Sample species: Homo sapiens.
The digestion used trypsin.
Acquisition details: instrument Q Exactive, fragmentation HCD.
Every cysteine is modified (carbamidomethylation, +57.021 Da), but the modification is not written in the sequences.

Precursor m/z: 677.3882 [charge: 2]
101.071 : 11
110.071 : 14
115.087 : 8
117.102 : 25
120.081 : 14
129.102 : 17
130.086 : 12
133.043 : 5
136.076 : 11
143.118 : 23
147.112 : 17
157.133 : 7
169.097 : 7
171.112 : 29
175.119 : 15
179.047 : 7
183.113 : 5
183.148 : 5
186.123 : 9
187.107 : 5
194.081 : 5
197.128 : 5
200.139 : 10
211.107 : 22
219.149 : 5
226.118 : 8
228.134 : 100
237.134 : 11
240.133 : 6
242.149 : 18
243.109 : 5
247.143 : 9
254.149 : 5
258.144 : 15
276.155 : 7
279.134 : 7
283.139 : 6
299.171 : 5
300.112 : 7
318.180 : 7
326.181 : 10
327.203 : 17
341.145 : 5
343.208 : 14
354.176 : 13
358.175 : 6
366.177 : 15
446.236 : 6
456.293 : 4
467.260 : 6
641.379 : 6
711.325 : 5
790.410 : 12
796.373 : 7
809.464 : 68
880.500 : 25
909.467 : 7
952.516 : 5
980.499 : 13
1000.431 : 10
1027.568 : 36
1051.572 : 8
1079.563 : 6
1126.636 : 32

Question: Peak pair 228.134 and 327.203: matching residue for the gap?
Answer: gap=99.069; residue=valine (V); residue mass=99.068

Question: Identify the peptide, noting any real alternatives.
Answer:
#1 VQVFAPANALPAR (99%)

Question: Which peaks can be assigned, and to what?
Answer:
228.134: b2
809.464: y8
1027.568: y10
1126.636: y11
880.500: y9
211.107: b2-NH3
327.203: b3
175.119: y1
343.208: y3
120.081: imm F
354.176: int. APAN
101.071: imm Q
326.181: y3-NH3
200.139: a2
247.143: int. VF
169.097: int. AP
318.180: int. VFA
446.236: int. QVFA
283.139: int. PAN
641.379: y6
467.260: int. PANAL
240.133: int. APA
299.171: int. NAL
219.149: int. VF-CO
456.293: y4